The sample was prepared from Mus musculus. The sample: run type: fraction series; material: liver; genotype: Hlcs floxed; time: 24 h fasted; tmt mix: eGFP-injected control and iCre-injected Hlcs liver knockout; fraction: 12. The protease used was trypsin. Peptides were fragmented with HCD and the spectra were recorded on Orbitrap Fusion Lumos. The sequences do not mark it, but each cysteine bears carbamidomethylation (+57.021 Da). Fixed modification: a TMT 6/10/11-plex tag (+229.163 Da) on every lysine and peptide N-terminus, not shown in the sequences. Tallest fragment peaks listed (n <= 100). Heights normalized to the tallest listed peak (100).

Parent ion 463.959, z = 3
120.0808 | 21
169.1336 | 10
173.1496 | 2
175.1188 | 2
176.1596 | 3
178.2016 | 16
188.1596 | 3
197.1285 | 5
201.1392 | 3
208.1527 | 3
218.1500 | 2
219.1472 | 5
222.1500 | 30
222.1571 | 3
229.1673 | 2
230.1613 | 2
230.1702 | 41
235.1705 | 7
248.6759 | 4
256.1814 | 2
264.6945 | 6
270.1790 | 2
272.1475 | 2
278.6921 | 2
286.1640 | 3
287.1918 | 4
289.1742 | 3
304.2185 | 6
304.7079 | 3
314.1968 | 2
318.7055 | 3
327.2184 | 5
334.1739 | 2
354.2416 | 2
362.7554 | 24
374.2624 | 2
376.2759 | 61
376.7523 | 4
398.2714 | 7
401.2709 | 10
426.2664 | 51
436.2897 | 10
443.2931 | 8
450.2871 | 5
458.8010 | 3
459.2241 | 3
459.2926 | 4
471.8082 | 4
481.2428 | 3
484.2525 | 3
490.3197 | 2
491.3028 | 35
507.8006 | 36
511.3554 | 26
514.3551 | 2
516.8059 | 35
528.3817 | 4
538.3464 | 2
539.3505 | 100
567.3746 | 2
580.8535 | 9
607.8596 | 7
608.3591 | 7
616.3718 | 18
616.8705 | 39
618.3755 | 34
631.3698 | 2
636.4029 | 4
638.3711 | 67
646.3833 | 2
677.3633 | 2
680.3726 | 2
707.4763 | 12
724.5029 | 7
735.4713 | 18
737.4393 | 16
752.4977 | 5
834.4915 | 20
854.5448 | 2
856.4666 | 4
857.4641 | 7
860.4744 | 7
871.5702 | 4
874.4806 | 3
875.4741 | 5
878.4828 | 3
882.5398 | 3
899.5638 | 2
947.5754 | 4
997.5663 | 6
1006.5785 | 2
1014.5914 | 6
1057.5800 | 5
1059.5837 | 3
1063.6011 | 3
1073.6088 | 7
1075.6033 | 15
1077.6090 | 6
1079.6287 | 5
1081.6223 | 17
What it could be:
  GRIPVFDK (prob. 0.50)
  GRLPVFDK (prob. 0.50)
The sequence fits with Ile and with Leu.
What each peak is for the leading candidate: y1 at 376.2759; y2 at 491.3028; y3 at 638.3711; y4 at 737.4393; y5 at 834.4915; y6 at 947.5754; b1 at 287.1918; b2 at 443.2931; b2^2 at 222.1500; b3^2 at 278.6921; b4^2 at 327.2184; b5 at 752.4977; b5^2 at 376.7523; b6 at 899.5638; b6^2 at 450.2871; b7 at 1014.5914; b7^2 at 507.8006; b2-NH3 at 426.2664; b3-NH3 at 539.3505; b3-NH3^2 at 270.1790; b4-NH3 at 636.4029; b4-NH3^2 at 318.7055; b5-NH3 at 735.4713; b6-NH3 at 882.5398; b7-NH3 at 997.5663; a3 at 528.3817; a5 at 724.5029; a6 at 871.5702; internal-PV-CO at 169.1336; internal-PV at 197.1285; internal-PVFD at 459.2241; imm. F at 120.0808; cleaved tag at 230.1702